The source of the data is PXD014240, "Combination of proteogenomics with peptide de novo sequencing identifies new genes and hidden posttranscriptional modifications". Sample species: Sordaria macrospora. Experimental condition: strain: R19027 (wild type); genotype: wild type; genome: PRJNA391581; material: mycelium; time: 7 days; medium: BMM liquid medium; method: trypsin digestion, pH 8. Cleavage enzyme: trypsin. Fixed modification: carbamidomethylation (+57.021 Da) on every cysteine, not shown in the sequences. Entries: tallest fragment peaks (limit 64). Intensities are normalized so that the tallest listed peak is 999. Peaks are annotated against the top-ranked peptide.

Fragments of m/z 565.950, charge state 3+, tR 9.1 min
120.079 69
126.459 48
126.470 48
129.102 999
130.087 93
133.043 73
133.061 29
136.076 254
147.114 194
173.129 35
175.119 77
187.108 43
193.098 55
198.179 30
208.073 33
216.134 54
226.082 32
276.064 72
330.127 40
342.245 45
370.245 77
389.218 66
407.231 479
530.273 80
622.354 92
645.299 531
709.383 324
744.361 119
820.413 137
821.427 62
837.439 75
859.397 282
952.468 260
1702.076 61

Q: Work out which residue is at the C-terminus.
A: Lysine, symbol K.

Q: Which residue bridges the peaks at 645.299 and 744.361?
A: Observed 99.062, residue mass 99.068, matched to valine (V).

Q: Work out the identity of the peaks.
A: 120.079 b3-H2O^2+ | 129.102 y1-H2O | 130.087 y1-NH3 | 133.043 Imm-C(cam) | 136.076 Imm-Y | 147.114 y1 | 216.134 int SK | 276.064 int CD | 330.127 int DVD | 370.245 b4 | 389.218 y3-H2O | 407.231 y3 | 530.273 b5 | 622.354 y5 | 645.299 b6 | 709.383 y6 | 744.361 b7 | 820.413 y7-NH3 | 837.439 y7 | 859.397 b8 | 952.468 y8

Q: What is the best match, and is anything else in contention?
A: KAGICDVDQSSKPYK [firm]

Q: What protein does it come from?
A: Pru domain-containing protein (SMACR_05728, A0A8S8ZEJ6), residues 10 to 24.